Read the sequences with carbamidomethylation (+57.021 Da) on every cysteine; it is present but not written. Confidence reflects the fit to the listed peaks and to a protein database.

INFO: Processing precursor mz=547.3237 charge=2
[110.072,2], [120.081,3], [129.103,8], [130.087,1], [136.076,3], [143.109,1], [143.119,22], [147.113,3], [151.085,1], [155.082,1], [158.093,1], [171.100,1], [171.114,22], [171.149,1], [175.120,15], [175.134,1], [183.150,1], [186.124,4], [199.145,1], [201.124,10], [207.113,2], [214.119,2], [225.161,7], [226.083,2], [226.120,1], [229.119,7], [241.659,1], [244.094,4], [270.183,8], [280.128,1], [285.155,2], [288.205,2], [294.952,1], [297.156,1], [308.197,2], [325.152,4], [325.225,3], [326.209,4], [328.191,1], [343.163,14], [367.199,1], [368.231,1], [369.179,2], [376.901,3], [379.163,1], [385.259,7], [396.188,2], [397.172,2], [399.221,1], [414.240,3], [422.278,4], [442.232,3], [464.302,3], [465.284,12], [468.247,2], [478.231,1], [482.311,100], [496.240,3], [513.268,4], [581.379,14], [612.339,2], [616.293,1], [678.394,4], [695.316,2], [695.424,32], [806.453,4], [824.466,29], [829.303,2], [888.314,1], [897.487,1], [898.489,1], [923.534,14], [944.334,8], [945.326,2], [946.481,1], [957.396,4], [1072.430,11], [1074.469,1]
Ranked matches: {"AVVENVPPLR": "very strong"}
Theoretical neutral mass: 1092.6291 Da; Error: +3.4 ppm; Intensity explained: 76%; Bond coverage: 8 of 9; From protein: Tumor necrosis factor receptor superfamily member 1A (TNFRSF1A, P19438); Residues whose order the peaks leave open: A1-V2
What each peak is:
143.119	a2+
158.093	y1-NH3+
171.114	b2+
171.149	internal VV-CO
175.120	y1+
186.124	internal NV-CO
199.145	internal VV
201.124	internal VE-CO
214.119	internal NV
226.083	internal EN-H2O
229.119	internal VE
244.094	internal EN
270.183	b3+
288.205	y2+
308.197	internal PPL
325.152	internal VEN-H2O
328.191	internal VVE
343.163	internal VEN
368.231	y3-NH3+
385.259	y3+
399.221	b4+
442.232	internal VVEN
464.302	y4-H2O+
465.284	y4-NH3+
482.311	y4+
496.240	b5-NH3+
513.268	b5+
581.379	y5+
612.339	b6+
678.394	y6-NH3+
695.424	y6+
824.466	y7+
923.534	y8+

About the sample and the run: Derived from Homo sapiens. Frag. method: HCD.